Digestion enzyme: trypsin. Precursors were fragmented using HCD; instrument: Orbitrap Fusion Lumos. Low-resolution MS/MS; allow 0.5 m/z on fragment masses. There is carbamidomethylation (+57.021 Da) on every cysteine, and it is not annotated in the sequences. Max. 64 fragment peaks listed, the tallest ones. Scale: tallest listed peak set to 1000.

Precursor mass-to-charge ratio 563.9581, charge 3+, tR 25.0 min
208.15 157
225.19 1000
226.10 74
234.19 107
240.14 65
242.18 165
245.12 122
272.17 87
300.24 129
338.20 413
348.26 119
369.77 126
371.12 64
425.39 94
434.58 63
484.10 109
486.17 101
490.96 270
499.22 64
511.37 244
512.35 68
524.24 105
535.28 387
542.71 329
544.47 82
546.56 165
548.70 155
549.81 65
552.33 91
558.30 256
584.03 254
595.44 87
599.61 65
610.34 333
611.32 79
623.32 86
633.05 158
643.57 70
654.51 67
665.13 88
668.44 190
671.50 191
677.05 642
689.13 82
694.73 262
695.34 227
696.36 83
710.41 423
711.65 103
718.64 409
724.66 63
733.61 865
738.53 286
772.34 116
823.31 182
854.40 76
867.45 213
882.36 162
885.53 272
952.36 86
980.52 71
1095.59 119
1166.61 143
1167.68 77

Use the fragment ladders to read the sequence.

Precursor m/z 563.9581 at 3+ works out to 1688.852 Da neutral mass.

The y series goes from the C-terminus, and its starting value is water plus a proton (19.018):
y2 234.19: +215.17 = possibly K/Q + S, or N + T
y3 348.26: +114.07 = N
y4 511.37: +163.11 = Y
y5 610.34: +98.97 = V
y6 738.53: +128.19 = K/Q
y7 867.45: +128.92 = E
y8 980.52: +113.07 = L/I
y9 1095.59: +115.07 = D
y10 1166.61: +71.02 = A
Gap from the last y ion to MH+: 523.25 = a stretch of undetermined residues

Reading from the N-terminal end, the b series starts at a proton (1.007):
b2 225.19: +224.18 = possibly H + S
b3 338.20: +113.01 = L/I
b4 524.24: +186.04 = W
b5 595.44: +71.20 = A
b6 710.41: +114.97 = D
b7 823.31: +112.90 = L/I
b8 952.36: +129.05 = E

Combined: [224.18]LWADLE(K/Q)VYN[215.17]. These steps give only the mass of each gap. I and L are not distinguished.

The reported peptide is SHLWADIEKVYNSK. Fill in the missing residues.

Gap 224.18 -> SH (224.091)
Gap 215.17 -> SK (215.127)
The peptide's calculated mass is 1688.852 Da.

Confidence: firm, 99%
Interpreted peaks: 234.19 = y2, 348.26 = y3, 511.37 = y4, 610.34 = y5, 738.53 = y6, 369.77 = y6(2+), 867.45 = y7, 434.58 = y7(2+), 980.52 = y8, 490.96 = y8(2+), 1095.59 = y9, 548.70 = y9(2+), 1166.61 = y10, 584.03 = y10(2+), 677.05 = y11(2+), 733.61 = y12(2+), 535.28 = y13(3+), 225.19 = b2, 338.20 = b3, 524.24 = b4, 595.44 = b5, 710.41 = b6, 823.31 = b7, 952.36 = b8, 772.34 = b13(2+), 425.39 = y7-H2O(2+), 724.66 = y12-H2O(2+), 558.30 = p-H2O(3+), 512.35 = y4+i, 611.32 = y5+i, 1167.68 = y10+i